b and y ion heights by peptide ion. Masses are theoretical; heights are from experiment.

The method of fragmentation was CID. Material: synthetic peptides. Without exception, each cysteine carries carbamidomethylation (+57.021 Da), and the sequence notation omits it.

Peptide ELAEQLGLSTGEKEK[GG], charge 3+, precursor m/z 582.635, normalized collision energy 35
243.1339 2% <b2>
261.1557 4% <y1>
352.6823 4% <y5++>
390.1983 2% <y2>
403.2061 6% <y6++>
446.7222 32% <y7++>
503.2642 12% <y8++>
518.2933 3% <y3>
531.7749 66% <y9++>
571.2722 42% <b5>
588.3170 20% <y10++>
647.3359 4% <y4>
652.3463 100% <y11++>
704.3574 11% <y5>
716.8676 37% <y12++>
741.3777 1% <b7>
743.3752 4% <b14++>
752.3861 31% <y13++>
805.4050 4% <y6>
854.4618 2% <b8>
892.4371 4% <y7>

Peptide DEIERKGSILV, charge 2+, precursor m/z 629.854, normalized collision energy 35
231.1703 15% <y2>
245.0768 65% <b2>
344.2544 1% <y3>
358.1609 21% <b3>
386.2034 1% <b6++>
386.7556 8% <y7++>
414.7141 3% <b7++>
431.2864 4% <y4>
451.2769 8% <y8++>
458.2302 11% <b8++>
487.2035 17% <b4>
488.3079 6% <y5>
507.8189 75% <y9++>
514.7722 40% <b9++>
571.3142 100% <b10++>
572.3402 93% <y10++>
616.4028 17% <y6>
643.3046 21% <b5>
771.3995 43% <b6>
772.5040 67% <y7>
828.4210 18% <b7>
901.5466 26% <y8>
915.4531 21% <b8>
1014.6306 14% <y9>
1028.5371 49% <b9>
1141.6212 3% <b10>

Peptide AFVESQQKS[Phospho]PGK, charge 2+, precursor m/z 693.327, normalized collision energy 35
204.1343 3% <y2>
219.1128 3% <b2>
301.1870 32% <y3>
318.1812 3% <b3>
447.2238 6% <b4>
468.1854 12% <y4>
470.2184 2% <y8++>
534.2559 10% <b5>
584.2739 12% <y10++>
591.7632 100% <b10++>
596.2803 7% <y5>
620.2739 4% <b11++>
657.8081 5% <y11++>
662.3144 19% <b6>
790.3730 27% <b7>
852.3975 1% <y7>
918.4680 28% <b8>
939.4296 13% <y8>
1068.4722 3% <y9>
1085.4663 4% <b9>
1167.5405 2% <y10>
1239.5405 3% <b11>

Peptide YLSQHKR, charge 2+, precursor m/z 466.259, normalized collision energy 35
175.1190 18% <y1>
277.1547 16% <b2>
303.2139 12% <y2>
328.1854 58% <y5++>
364.1867 5% <b3>
384.7274 29% <y6++>
440.2728 23% <y3>
568.3314 13% <y4>
629.3042 8% <b5>
655.3634 100% <y5>
757.3992 24% <b6>
768.4475 4% <y6>

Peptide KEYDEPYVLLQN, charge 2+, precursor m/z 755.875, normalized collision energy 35
261.1194 16% <y2>
374.2034 19% <y3>
421.2082 3% <b3>
487.2875 36% <y4>
512.7347 3% <b8++>
536.2351 9% <b4>
569.2768 20% <b9++>
586.3559 14% <y5>
625.8188 34% <b10++>
665.2777 49% <b5>
689.8481 39% <b11++>
846.4720 49% <y7>
925.3938 17% <b7>
975.5146 6% <y8>
1024.4622 100% <b8>
1090.5415 2% <y9>
1137.5463 76% <b9>
1250.6304 54% <b10>
1253.6049 2% <y10>
1378.6890 6% <b11>

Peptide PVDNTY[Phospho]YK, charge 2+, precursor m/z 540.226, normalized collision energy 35
197.1284 14% <b2>
310.1761 7% <y2>
312.1554 12% <b3>
426.1983 4% <b4>
491.6995 6% <y7++>
527.2460 2% <b5>
553.2058 9% <y3>
654.2535 10% <y4>
768.2964 19% <y5>
770.2756 5% <b6>
883.3234 100% <y6>
933.3390 6% <b7>
982.3918 17% <y7>

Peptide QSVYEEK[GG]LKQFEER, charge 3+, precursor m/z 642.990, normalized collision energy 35
216.0979 2% <b2>
304.1616 45% <y2>
315.1663 3% <b3>
354.6692 3% <y5++>
418.7167 13% <y6++>
433.2041 15% <y3>
475.2587 12% <y7++>
478.2296 2% <b4>
489.7300 1% <b7++>
546.2720 2% <b8++>
580.2725 25% <y4>
596.3276 29% <y8++>
607.2722 5% <b5>
610.3195 8% <b9++>
660.8489 76% <y9++>
674.3488 2% <b10++>
708.3311 56% <y5>
725.3702 100% <y10++>
736.3148 3% <b6>
747.8830 3% <b11++>
806.9019 60% <y11++>
812.4043 6% <b12++>
836.4261 4% <y6>
856.4361 54% <y12++>
876.9256 2% <b13++>
899.9521 8% <y13++>
949.5101 1% <y7>
1091.5367 1% <b8>

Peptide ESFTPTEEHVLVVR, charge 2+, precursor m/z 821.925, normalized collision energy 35
274.1874 4% <y2>
364.1503 2% <b3>
373.2558 8% <y3>
465.1980 6% <b4>
486.3398 16% <y4>
490.7798 1% <y8++>
541.3036 3% <y9++>
585.4083 6% <y5>
589.8300 64% <y10++>
640.3539 32% <y11++>
663.2985 1% <b6>
713.8881 10% <y12++>
722.4672 14% <y6>
757.4041 12% <y13++>
792.3410 3% <b7>
851.5098 15% <y7>
980.5524 9% <y8>
1058.4425 4% <b9>
1081.6000 7% <y9>
1157.5110 8% <b10>
1178.6528 100% <y10>
1270.5950 6% <b11>
1279.7004 6% <y11>
1369.6635 6% <b12>
1468.7318 6% <b13>

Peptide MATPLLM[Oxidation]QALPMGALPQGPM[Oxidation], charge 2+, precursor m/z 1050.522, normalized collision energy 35
320.1275 1% <y3>
545.2388 24% <y5>
658.3229 7% <y6>
774.3889 1% <b7>
786.3815 4% <y8>
902.4474 2% <b8>
973.4846 5% <b9>
1014.4747 100% <y10>
1086.5686 51% <b10>
1127.5587 7% <y11>
1198.5958 1% <y12>
1314.6619 4% <b12>
1326.6544 2% <y13>
1442.7205 5% <b14>
1473.6898 2% <y14>
1555.8044 20% <b15>
1780.9158 2% <b17>

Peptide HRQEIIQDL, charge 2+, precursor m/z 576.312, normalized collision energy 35
247.1288 2% <y2>
294.1673 3% <b2>
332.6799 3% <b5++>
375.1874 8% <y3>
389.2219 9% <b6++>
453.2512 49% <b7++>
488.2715 6% <y4>
510.7647 100% <b8++>
551.2685 5% <b4>
664.3525 17% <b5>
777.4366 30% <b6>
858.4567 1% <y7>
905.4952 4% <b7>

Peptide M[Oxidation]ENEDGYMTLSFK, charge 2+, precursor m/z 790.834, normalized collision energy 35
277.0853 8% <b2>
294.1812 3% <y2>
381.2133 32% <y3>
391.1282 8% <b3>
445.2280 1% <y7++>
473.7388 3% <y8++>
494.2973 22% <y4>
520.1708 16% <b4>
531.2523 4% <y9++>
595.3450 43% <y5>
635.1978 24% <b5>
652.7950 2% <y11++>
692.2192 3% <b6>
717.3163 6% <y12++>
726.3855 57% <y6>
855.2825 9% <b7>
889.4488 12% <y7>
946.4703 100% <y8>
986.3230 10% <b8>
1061.4972 50% <y9>
1087.3707 6% <b9>
1190.5398 83% <y10>
1200.4547 18% <b10>
1287.4868 9% <b11>
1304.5828 38% <y11>
1433.6254 3% <y12>
1434.5552 8% <b12>

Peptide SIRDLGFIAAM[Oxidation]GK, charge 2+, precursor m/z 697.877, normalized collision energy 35
422.2068 20% <y4>
472.2514 40% <b4>
493.2439 60% <y5>
606.3279 20% <y6>
789.4254 40% <b7>
902.5094 100% <b8>
923.5019 20% <y9>
973.5466 80% <b9>
1044.5836 80% <b10>
1191.6190 40% <b11>